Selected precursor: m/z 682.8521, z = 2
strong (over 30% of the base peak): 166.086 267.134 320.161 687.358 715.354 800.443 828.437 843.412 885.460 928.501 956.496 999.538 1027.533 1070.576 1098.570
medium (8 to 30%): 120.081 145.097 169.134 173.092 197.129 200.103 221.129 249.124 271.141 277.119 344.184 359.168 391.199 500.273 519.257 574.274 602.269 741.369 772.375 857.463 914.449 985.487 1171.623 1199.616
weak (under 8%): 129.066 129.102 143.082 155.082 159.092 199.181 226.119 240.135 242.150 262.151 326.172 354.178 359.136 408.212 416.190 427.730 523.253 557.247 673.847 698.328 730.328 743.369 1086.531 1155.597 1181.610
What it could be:
- SRDGWLIGAAATF	near certain
Formula: C62H93N17O18
Monoisotopic mass: 1363.6884 Da
Precursor mass error: +0.9 ppm
Neutral mass: 1363.690 Da
Order not fixed by the main ion series: S1-D3
Peaks accounted for: 166.086 [y1+ +F]; 267.134 [y2+ +T]; 359.168 [b3+ +SRD]; 416.190 [b4+ +G]; 602.269 [b5+ +W]; 715.354 [b6+ +L]; 828.437 [b7+ +I]; 885.460 [b8+ +G]; 956.496 [b9+ +A]; 1027.533 [b10+ +A]; 1098.570 [b11+ +A]; 1199.616 [b12+ +T]; 249.124 [y2-H2O+]; 320.161 [y3-H2O+]; 391.199 [y4-H2O+]; 519.257 [y6-H2O+]; 698.328 [b6-NH3+]; 1181.610 [b12-H2O+]; 574.274 [a5+]; 687.358 [a6+]; 800.443 [a7+]; 857.463 [a8+]; 928.501 [a9+]; 999.538 [a10+]; 1070.576 [a11+]; 1171.623 [a12+]; 673.847 [precursor-H2O++]; 129.066 [int GA]; 143.082 [int AA]; 145.097 [int AT-CO]; 155.082 [int AT-H2O]; 173.092 [int AT]; 200.103 [int GAA]; 242.150 [int IGA]; 271.141 [int GAAA]; 359.136 [int DGW]; 120.081 [F immonium]; 159.092 [W immonium]

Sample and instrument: This one is from Caenorhabditis elegans. Recorded for this sample: strain: syp-4::ha(ie29); gfp::cosa-1(meIs8); genotype: HA-tagged SYP-4, GFP-tagged COSA-1; material: meiotic nuclei from germline; time: young adult (48 hours after L1); medium: peptone-enriched nematode growth medium with E. coli OP50; treatment: bait: anti-HA antibody (SYP-4::HA); extract: anti-HA immunoprecipitation, in-gel digestion. The proteins had been digested by chymotrypsin.